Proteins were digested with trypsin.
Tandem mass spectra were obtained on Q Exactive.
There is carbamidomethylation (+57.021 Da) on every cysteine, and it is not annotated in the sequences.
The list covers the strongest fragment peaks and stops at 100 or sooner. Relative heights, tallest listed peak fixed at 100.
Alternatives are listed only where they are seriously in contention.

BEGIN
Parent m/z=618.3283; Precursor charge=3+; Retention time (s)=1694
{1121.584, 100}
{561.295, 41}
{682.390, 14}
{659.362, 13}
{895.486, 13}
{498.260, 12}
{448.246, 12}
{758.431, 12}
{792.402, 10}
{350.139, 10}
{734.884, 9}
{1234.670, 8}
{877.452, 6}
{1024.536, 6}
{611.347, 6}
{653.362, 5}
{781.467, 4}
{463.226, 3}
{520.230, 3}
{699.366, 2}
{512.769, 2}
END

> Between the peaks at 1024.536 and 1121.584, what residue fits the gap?
The spacing comes out at 97.048. That corresponds to proline (P), residue mass 97.053.

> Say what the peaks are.
659.362  y5+
758.431  y6+ +V
895.486  y7+ +H
448.246  y7++
1024.536  y8+ +E
512.769  y8++
1121.584  y9+ +P
561.295  y9++
1234.670  y10+ +L
653.362  y11++ +A
734.884  y12++ +Y
792.402  y13++ +D
877.452  y15++ +GI
463.226  int PEHV

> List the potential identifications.
VGIDYALPEHVNALWR
Assignment confidence: very high, 99%

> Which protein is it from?
DNA-3-methyladenine glycosylase (MAG, Q39147), residues 220 to 235; it is shared, with other genes numbering 2.